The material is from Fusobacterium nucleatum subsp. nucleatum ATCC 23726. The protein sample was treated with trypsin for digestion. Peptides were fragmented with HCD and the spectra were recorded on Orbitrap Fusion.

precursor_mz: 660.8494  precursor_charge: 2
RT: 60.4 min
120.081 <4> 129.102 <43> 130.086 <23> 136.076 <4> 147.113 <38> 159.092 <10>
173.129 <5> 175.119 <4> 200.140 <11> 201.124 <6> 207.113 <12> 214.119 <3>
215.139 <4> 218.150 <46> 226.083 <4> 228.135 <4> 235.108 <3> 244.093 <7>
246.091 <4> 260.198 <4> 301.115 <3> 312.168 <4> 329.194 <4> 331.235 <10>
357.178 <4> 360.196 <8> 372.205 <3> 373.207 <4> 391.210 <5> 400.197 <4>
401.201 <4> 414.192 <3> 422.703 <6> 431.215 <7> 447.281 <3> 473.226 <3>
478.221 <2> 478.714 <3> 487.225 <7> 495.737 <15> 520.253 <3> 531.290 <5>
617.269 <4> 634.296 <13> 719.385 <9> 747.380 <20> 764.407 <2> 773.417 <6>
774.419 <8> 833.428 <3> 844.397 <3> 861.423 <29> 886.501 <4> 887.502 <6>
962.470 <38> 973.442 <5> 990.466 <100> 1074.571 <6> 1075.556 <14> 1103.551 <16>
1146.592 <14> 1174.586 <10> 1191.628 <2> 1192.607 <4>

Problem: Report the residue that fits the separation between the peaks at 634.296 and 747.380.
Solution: The distance between the peaks is 113.084, which fits the residue mass of leucine or isoleucine (L/I), 113.084.

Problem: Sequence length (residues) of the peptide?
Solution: Residues: 11.

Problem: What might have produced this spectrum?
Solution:
  SFRENLNEIAK (99%)

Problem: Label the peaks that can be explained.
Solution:
  120.081 immonium F
  129.102 y1-18
  130.086 y1-17
  147.113 y1
  200.140 y2-18
  201.124 y2-17
  207.113 a2
  218.150 y2
  226.083 int. EN-18
  228.135 int. NL
  235.108 b2
  244.093 int. EN
  331.235 y3
  357.178 int. ENL
  391.210 b3
  400.197 int. REN
  422.703 b7-17(2+)
  431.215 b7(2+)
  487.225 b8-17(2+)
  495.737 b8(2+)
  520.253 b4
  617.269 b5-17
  634.296 b5
  719.385 a6
  747.380 b6
  833.428 a7
  844.397 b7-17
  861.423 b7
  962.470 a8
  973.442 b8-17
  990.466 b8
  1075.556 a9
  1103.551 b9
  1146.592 a10
  1174.586 b10
Further peaks fit a co-eluting peptide: MNGELIETTPGR (2+), giving y1 175.119, b2 246.091, y3 329.194, y5 531.290, y7 773.417, y8 886.501